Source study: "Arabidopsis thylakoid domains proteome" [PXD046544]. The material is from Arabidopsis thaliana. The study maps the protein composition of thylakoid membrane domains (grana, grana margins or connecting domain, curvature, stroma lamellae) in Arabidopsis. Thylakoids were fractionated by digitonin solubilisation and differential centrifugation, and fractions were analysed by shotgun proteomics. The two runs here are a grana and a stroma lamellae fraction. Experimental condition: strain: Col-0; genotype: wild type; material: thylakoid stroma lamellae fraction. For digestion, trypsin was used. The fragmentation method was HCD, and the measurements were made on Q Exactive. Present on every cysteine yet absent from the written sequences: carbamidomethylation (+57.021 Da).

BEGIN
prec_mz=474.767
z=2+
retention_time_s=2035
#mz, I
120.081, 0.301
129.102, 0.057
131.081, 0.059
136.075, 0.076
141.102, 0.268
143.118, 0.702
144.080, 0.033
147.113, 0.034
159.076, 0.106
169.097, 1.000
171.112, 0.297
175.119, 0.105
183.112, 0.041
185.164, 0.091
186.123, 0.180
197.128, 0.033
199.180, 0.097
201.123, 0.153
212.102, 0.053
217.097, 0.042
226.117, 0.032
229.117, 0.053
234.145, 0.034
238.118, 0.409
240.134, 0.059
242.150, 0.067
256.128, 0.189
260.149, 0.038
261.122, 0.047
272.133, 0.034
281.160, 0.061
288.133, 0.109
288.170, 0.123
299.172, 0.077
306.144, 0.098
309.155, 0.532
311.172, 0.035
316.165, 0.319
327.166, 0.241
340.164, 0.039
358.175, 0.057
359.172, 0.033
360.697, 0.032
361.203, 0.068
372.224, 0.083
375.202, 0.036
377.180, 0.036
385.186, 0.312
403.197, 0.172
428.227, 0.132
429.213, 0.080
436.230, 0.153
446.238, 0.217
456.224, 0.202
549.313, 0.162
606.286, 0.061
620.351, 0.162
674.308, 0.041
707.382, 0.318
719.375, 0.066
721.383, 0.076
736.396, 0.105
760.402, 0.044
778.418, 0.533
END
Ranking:
1. GIASALFNR [0.99]
Molecular formula: C42H69N13O12
Monoisotopic mass: 947.5189 Da
Intensity explained: 33%
Bonds covered: 6 of 8
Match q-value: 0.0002
Observed mass: 947.519 Da
Residues the ladder does not order: G1-I2, F7-N8
Peak labels: Imm-F 120.081 | a2 143.118 | b2 171.112 | y1 175.119 | b3 242.150 | y2-NH3 272.133 | b4-H2O 311.172 | internal LFN 375.202 | y3 436.230 | internal ALFN 446.238 | y4 549.313 | y5 620.351 | y6 707.382 | y7-H2O 760.402 | y7 778.418